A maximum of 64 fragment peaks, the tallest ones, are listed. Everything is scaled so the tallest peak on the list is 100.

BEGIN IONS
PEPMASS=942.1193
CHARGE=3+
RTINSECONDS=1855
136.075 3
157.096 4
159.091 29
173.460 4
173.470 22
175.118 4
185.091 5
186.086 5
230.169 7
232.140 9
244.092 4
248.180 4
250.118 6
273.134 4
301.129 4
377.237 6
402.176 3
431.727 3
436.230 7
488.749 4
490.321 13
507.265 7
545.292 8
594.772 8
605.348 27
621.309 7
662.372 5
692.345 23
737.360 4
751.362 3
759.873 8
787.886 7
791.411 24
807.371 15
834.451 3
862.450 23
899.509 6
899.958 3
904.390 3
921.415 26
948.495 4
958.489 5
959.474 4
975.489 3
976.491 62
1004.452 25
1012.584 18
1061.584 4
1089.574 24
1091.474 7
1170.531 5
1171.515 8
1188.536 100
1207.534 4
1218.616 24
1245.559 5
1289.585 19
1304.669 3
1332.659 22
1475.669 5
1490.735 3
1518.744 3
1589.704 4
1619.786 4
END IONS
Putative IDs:
1. (tmt)-FINGEANIENWTPSTNDANAGFGR: 0.90
Calculated monoisotopic mass: 2823.3415 Da; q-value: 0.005; From protein: Glucanase (CTHT_0031000, G0S477)
Annotated peaks: 1188.536 = y12-18; 159.091 = Imm-W; 921.415 = y9; 1004.452 = y10-18; 692.345 = y7; 1289.585 = y13-18; 807.371 = y8; 490.321 = b2; 232.140 = y2; 594.772 = y12-18^2; 1091.474 = y11-18; 507.265 = y5; 621.309 = y6; 230.169 = cleaved tag; 436.230 = y4; 377.237 = b1; 958.489 = b7-17; 185.091 = internal PS; 186.086 = internal AN; 1475.669 = y14-18; 157.096 = internal PS-28; 244.092 = internal EN; 175.118 = y1; 273.134 = internal NW-28; 1589.704 = y15-18; 301.129 = internal NW; 904.390 = y9-17; 402.176 = internal NWT

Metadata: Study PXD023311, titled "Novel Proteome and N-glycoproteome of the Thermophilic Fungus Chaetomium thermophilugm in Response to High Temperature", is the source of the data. Species sampled: Thermochaetoides thermophila. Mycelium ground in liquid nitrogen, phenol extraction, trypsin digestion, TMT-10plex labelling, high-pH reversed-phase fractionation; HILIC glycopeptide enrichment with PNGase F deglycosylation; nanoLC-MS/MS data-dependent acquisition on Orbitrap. Sample details: strain: CGMCC 3.17990; material: mycelium; medium: CCM medium; time: 3 days growth; temperature: 30, 50 and 55 °C mixed in one TMT set; fraction: 13. The proteins were cleaved with trypsin. Which instrument and fragmentation? Q Exactive Plus and HCD.